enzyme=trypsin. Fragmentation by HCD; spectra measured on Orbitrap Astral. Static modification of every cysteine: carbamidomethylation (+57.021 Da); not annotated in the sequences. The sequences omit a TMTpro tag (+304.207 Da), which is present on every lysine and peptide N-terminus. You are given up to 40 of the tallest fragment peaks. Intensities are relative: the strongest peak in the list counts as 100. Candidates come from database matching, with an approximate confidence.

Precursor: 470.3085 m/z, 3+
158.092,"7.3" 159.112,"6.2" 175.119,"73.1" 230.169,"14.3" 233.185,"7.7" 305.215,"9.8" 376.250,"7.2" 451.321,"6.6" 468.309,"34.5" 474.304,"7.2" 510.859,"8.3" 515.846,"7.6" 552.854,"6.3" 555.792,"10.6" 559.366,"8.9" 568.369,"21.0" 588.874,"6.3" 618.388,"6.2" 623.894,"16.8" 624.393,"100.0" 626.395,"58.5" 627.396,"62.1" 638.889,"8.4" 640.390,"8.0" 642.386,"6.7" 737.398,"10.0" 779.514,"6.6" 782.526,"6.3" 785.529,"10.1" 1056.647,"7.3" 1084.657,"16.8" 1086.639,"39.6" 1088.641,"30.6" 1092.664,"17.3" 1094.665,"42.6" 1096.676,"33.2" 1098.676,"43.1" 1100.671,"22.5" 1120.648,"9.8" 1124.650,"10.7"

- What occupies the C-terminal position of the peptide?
  Arginine, i.e. R.

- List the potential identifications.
  PKTISVR
Probability correct: 90%

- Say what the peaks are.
  y1 at 175.119, y4 at 474.304, b3++ at 468.309, b5++ at 568.369, y1-NH3 at 158.092, b4-H2O++ at 515.846, b5-H2O++ at 559.366, tag ion at 305.215

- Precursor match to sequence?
  Theory gives m/z 470.3092; the error is then -1.6 ppm.

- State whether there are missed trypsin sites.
  Total missed: 1 (after K2).

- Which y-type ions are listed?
  y1 and y4.